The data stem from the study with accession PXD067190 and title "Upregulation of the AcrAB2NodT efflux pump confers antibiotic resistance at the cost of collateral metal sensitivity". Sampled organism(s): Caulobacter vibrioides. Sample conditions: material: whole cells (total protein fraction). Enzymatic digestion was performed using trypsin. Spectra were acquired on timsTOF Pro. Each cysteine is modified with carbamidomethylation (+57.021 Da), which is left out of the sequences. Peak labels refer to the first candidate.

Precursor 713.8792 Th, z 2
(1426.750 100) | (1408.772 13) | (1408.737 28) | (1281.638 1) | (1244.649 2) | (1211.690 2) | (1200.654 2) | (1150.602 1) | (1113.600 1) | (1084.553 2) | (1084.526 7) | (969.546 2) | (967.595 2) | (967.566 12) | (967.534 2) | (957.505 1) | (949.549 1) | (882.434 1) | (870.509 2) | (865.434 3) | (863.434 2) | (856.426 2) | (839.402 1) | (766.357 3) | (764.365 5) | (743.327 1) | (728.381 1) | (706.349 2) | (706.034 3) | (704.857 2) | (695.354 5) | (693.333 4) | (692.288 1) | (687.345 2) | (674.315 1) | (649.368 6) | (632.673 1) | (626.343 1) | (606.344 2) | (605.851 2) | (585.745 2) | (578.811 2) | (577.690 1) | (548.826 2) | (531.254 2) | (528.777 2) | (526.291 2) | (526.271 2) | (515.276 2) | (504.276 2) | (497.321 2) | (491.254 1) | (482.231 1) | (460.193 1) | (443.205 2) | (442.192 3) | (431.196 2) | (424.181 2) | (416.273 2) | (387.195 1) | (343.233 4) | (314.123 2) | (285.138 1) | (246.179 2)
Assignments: 246.18 y2; 343.23 y3; 870.51 y7; 967.57 y8; 605.85 y10^2; 649.37 y11^2; 743.33 b6; 856.43 b7; 1084.53 b9; 949.55 y8-H2O; 442.19 b4-H2O; 839.40 b7-NH3; 1426.75 prec
Top candidate: ESDKPWIVEPVK
Reliability: 99%
Chemical formula: C66H103N15O20; Calculated monoisotopic mass: 1425.7504 Da; Matched intensity: 51%; Protein's organism: Caulobacter vibrioides; Measured neutral mass: 1425.744 Da